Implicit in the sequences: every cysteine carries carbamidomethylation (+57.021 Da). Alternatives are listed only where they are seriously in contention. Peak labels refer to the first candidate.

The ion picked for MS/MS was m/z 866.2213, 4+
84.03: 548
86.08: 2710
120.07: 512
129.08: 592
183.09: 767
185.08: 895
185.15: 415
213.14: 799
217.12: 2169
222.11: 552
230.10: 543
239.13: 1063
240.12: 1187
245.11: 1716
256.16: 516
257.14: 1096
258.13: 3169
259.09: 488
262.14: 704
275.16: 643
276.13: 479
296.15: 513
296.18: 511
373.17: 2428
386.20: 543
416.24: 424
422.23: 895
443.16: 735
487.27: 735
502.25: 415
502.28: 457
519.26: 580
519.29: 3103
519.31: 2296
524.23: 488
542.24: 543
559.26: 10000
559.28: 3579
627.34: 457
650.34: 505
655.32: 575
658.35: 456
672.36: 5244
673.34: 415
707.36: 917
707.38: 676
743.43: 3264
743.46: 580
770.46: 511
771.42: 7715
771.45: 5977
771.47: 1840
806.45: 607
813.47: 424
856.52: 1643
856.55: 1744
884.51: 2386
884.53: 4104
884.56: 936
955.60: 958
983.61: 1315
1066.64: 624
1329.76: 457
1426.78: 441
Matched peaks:
519.29  y4
650.34  y5
707.36  y6
559.26  b5
672.36  b6
771.42  b7
884.51  b8
502.28  y4-NH3
542.24  b5-NH3
655.32  b6-NH3
743.43  a7
Candidates:
#1 VRGMDIVIVTTANTDEEARELLTQVGMPFQK 60%
#2 something unlisted 40%
Measured neutral mass: 3460.856 Da

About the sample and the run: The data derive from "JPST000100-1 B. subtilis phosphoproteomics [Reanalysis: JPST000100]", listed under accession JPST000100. Origin (species): Bacillus subtilis. The sample: extract: phosphopeptide enrichment. Protease for the digest: trypsin. Mass spectrometer: TripleTOF 5600.